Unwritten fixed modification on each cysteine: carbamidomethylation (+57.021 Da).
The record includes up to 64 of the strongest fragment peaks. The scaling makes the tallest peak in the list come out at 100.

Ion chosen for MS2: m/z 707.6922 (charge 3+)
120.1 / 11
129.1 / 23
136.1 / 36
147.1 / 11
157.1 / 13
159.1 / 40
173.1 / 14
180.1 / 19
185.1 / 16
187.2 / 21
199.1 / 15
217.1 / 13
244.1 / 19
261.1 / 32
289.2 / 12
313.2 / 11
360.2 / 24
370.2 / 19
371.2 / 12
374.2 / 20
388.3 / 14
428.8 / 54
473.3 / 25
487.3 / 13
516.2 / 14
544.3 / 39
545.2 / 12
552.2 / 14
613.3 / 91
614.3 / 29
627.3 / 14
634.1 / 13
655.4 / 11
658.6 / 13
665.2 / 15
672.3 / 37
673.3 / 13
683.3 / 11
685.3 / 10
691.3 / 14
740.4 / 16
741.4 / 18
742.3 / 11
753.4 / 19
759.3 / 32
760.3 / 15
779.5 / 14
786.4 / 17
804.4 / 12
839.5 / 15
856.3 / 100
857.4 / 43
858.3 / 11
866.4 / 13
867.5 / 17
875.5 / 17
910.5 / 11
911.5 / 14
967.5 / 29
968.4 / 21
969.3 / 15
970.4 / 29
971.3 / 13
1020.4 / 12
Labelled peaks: y8 = 856.3, y8 2+ = 428.8, y8 iso1 = 857.4, y5 = 544.3, y6 = 672.3, b2 = 261.1, y7 = 759.3, y9 = 970.4, y4 = 473.3, y3 = 360.2, b3 = 374.2, y7-H2O = 741.4, b7-H2O = 786.4, y7 iso1 = 760.3, b6 = 691.3, y1-H2O = 157.1, b4 = 487.3, y9 iso1 = 971.3, b7 = 804.4, y2 = 289.2, y5 iso1 = 545.2, b9 = 1020.4
Proposed peptide: LM(ox)LLM(ox)GLSEMNPSQALANR (0.90)
Modified residues: oxidation on M2 and oxidation on M5
Mass error: +5.6 ppm
Order taken from the database: L1-M2, M5-G6, S8-E9, N18-R19

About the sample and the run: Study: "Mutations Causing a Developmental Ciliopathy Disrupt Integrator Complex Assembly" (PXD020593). The study covers Drosophila melanogaster and Homo sapiens. Recorded for this sample: strain: S2. The digest was prepared with trypsin. Recorded on Orbitrap Fusion. Fragments were measured at unit resolution, so match them within 0.5 m/z.